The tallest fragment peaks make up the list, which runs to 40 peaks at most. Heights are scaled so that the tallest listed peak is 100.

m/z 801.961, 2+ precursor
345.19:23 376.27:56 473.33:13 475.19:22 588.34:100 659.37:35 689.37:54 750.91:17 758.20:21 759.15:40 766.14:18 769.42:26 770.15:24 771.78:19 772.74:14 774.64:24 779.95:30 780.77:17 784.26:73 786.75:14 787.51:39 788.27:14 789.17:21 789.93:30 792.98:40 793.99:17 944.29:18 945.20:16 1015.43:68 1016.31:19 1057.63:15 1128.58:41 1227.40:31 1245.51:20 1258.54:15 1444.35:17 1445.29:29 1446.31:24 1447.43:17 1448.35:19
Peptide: (+229.16)-DQDLNEALVK(+229.16) (99%)
Mods: a TMT 6/10/11-plex tag on the N-terminus and a TMT 6/10/11-plex tag on K10
Explained intensity: 40%
Bonds covered: 5 of 9
Protein: Myosin phosphatase Rho-interacting protein (Mprip, Q5SWZ5)
Taxon: Mus musculus
Measured neutral mass: 1601.907 Da
Order not fixed by the main ion series: D3-E6, A7-L8
Assigned peaks:
588.34	y3 or b3
1015.43	y7 or b7
376.27	y1
1128.58	b8
792.98	precursor-H2O(2+)
659.37	y4
1227.40	b9
345.19	b1
475.19	y2
944.29	b6
1258.54	y9
473.33	b2

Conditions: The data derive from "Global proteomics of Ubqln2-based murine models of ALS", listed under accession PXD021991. Species listed for the study: Homo sapiens and Mus musculus. Sample conditions: material: hippocampus; tmt channels: Ubqln2 knockout and wild type littermates mixed; method: TMT10-plex SPS-MS3, Orbitrap Fusion; fraction: 10. Digestion was done with trypsin. Tandem mass spectra were obtained by CID. Fragment m/z values are accurate only to about 0.5.